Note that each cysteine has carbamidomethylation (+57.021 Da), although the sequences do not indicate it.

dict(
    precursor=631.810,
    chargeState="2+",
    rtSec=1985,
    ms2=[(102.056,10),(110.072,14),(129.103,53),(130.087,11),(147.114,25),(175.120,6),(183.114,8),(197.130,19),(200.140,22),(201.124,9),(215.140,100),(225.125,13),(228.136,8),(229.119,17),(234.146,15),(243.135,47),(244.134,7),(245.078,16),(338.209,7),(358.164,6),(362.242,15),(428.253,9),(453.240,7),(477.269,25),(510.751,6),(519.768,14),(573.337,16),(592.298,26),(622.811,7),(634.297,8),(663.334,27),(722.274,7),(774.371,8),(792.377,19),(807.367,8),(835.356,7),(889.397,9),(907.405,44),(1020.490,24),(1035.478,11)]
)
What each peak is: y1 +K (147.114); y2 +S (234.146); y3 +K (362.242); y4 +D (477.269); y5 +N(+0.98) (592.298); y6 +A (663.334); y7 +E (792.377); y8 +D (907.405); y9 +L (1020.490); y9 2+ (510.751); b2 +EL (243.135); y1-H2O (129.103); y1-NH3 (130.087); y7-H2O (774.371); y8-H2O (889.397); b2-H2O (225.125); b3-H2O (338.209); b4-H2O (453.240); a1 (102.056); a2 (215.140); precursor-H2O 2+ (622.811); int. LD-CO (201.124); int. LD (229.119); int. DE (245.078); int. LDE (358.164)
Suggested sequence: ELLDEAN(+0.98)DKSK
Reliability: 0.99
Mods: deamidation on N7
Molecular formula: C52H87N13O23
Theoretical neutral mass: 1261.6038 Da
Share of listed intensity explained: 77%
Bonds covered: 9 of 10
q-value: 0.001
From protein: Mitochondrial outer membrane protein OM14 C-terminal domain-containing protein (CAALFM_C101490WA, Q5A8Z9)
Protein positions: 61-71
Neutral mass: 1261.605 Da
Stretches of unproven order: E1-L2

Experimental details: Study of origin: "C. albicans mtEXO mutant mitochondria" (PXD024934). The sample was sourced from Candida albicans. Sample conditions: material: isolated mitochondria; extract: FASP trypsin digest. Proteins were cut into peptides with trypsin. Fragmentation was carried out by HCD, with LTQ Orbitrap Elite as the instrument.